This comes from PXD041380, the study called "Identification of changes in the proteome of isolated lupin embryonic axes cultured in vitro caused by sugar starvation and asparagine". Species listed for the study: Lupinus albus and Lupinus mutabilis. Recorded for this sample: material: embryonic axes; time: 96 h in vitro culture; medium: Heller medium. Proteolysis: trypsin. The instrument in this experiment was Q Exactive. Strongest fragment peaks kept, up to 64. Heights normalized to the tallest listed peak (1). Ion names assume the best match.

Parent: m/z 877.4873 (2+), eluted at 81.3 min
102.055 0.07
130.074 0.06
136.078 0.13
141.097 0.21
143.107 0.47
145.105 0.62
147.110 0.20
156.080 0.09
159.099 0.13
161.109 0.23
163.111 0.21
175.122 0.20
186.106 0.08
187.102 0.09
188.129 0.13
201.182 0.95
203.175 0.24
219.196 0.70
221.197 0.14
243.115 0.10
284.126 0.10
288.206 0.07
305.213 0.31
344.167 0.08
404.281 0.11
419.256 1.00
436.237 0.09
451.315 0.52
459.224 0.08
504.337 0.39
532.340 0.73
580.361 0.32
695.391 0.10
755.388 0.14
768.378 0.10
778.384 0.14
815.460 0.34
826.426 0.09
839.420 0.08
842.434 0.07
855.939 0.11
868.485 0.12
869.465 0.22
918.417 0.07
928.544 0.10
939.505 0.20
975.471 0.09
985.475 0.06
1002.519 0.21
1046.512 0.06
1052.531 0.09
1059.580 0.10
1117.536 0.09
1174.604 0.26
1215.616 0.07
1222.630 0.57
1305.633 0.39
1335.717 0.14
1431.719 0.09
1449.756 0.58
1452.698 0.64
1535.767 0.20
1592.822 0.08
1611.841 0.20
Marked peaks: b1 419.256, b2 532.340, y8 1222.630, y1 451.315, a2 504.337, b5 815.460, y2 580.361, whole tag 305.213, b8 1174.604, y5 939.505, y9 1335.717, precursor-H2O 2+ 868.485, y3 695.391, b7 1059.580, int. PAD 284.126, b6 928.544, y4 826.426, immonium E 102.055
Leading candidate: [iTRAQ8plex]-NLPADLMDEK[iTRAQ8plex]
Probability correct: 99%
Matched intensity: 37%; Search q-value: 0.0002; Precursor neutral mass: 1752.960 Da; Residues the ladder does not order: P3-D5